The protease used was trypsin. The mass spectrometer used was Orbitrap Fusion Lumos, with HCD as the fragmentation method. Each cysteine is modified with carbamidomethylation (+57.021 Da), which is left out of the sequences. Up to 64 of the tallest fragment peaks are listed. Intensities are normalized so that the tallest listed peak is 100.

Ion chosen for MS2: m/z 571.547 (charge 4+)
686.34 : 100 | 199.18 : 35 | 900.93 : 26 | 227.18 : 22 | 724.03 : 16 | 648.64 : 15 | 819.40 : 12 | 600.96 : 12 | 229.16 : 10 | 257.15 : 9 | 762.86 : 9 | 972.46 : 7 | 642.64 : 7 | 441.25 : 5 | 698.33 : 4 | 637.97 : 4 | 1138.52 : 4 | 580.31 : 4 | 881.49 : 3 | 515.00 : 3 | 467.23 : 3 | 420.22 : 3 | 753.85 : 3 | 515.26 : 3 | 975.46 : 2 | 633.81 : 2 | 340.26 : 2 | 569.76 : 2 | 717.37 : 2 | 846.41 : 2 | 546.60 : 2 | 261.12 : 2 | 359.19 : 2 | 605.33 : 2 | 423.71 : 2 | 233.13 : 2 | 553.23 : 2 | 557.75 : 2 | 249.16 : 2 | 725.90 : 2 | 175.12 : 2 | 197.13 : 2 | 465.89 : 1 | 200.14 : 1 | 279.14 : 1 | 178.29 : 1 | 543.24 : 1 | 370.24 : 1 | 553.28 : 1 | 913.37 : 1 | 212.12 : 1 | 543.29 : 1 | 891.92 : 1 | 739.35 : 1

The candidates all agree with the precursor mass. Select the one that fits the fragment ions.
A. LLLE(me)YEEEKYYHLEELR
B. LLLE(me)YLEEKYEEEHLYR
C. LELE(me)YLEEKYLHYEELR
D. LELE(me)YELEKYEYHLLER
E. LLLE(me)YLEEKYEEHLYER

The answer is E. Matched b and y ions stand at 11 for A, 22 for B, 4 for C, 2 for D and 24 for E.

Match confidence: strong
Labelled peaks: 175.12 -> y1+ | 467.23 -> y3+ | 580.31 -> y4+ | 717.37 -> y5+ | 359.19 -> y5++ | 846.41 -> y6+ | 423.71 -> y6++ | 975.46 -> y7+ | 1138.52 -> y8+ | 569.76 -> y8++ | 633.81 -> y9++ | 698.33 -> y10++ | 465.89 -> y10+++ | 762.86 -> y11++ | 819.40 -> y12++ | 546.60 -> y12+++ | 900.93 -> y13++ | 600.96 -> y13+++ | 972.46 -> y14++ | 648.64 -> y14+++ | 686.34 -> y15+++ | 515.00 -> y15++++ | 724.03 -> y16+++ | 227.18 -> b2+ | 340.26 -> b3+ | 753.85 -> y11-H2O++ | 891.92 -> y13-H2O++ | 199.18 -> a2+ | 229.16 -> int. LE(me)-CO | 257.15 -> int. LE(me) | 370.24 -> int. LLE(me) | 420.22 -> int. LE(me)Y | 515.26 -> y15++++ M+1